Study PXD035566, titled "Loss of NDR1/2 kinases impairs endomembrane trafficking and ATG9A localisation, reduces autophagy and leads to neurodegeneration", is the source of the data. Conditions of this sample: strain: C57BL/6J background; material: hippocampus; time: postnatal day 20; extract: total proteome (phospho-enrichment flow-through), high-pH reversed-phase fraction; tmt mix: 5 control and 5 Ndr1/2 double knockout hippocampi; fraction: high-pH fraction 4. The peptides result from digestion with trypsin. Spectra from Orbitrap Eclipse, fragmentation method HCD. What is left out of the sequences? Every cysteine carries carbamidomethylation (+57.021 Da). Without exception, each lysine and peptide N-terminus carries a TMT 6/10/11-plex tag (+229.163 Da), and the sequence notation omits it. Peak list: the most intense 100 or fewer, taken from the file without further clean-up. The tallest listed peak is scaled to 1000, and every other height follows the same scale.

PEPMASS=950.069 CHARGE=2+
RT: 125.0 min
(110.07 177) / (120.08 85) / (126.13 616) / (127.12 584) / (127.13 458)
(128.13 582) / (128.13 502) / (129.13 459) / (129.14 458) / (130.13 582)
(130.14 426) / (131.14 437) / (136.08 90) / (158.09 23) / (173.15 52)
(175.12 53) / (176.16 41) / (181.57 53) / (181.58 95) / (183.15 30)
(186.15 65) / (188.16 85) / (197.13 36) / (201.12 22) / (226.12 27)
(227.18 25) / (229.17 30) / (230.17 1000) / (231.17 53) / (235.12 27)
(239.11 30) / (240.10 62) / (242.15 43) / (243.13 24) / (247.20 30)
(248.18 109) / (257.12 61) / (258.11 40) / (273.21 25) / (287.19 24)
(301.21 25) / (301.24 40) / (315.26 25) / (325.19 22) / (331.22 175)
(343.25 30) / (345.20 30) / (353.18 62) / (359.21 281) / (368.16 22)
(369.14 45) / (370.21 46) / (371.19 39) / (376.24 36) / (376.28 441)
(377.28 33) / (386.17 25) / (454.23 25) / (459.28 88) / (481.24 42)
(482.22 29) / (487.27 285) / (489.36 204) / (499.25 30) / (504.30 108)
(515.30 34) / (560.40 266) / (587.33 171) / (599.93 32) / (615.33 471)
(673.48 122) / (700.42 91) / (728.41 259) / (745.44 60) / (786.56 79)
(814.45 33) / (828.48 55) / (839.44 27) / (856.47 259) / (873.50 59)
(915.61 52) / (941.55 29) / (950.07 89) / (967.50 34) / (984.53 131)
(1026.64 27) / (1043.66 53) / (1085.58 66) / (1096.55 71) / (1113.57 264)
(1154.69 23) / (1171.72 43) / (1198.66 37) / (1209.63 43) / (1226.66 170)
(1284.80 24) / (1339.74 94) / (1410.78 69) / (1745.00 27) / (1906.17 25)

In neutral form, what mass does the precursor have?
1898.123 Da [(m/z − 1.00728) × 2].

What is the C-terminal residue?
K, that is, lysine.

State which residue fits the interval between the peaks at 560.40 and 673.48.
The residue mass of leucine or isoleucine (L/I) is 113.08, which matches the gap of 113.08.

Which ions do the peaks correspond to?
mz,ion
126.13,reporter
127.12,reporter
127.13,reporter
128.13,reporter
128.13,reporter
129.13,reporter
129.14,reporter
130.13,reporter
130.14,reporter
131.14,reporter
227.18,LL internal
230.17,tag ion
231.17,tag ion 13C
240.10,QE-H2O internal
242.15,QL internal
243.13,EL internal
257.12,QQ internal
258.11,QE internal
331.22,a1
353.18,QEL-H2O internal
359.21,b1
368.16,QQE-H2O internal
370.21,QQL internal
371.19,QEL internal
376.28,y1
377.28,y1 13C
386.17,QQE internal
459.28,a2
487.27,b2
489.36,y2
499.25,LQQE internal
560.40,y3
587.33,a3
615.33,b3
673.48,y4
700.42,a4
728.41,b4
786.56,y5
828.48,a5
839.44,b5-NH3
856.47,b5
915.61,y6
941.55,p-NH3^2
950.07,p^2
967.50,b6-NH3
984.53,b6
1026.64,y7-NH3
1043.66,y7
1085.58,a7
1096.55,b7-NH3
1113.57,b7
1154.69,y8-NH3
1171.72,y8
1198.66,a8
1209.63,b8-NH3
1226.66,b8
1284.80,y9
1339.74,b9
1410.78,b10

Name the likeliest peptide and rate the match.
EQQLQQELLALK [99%]

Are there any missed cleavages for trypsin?
No, none.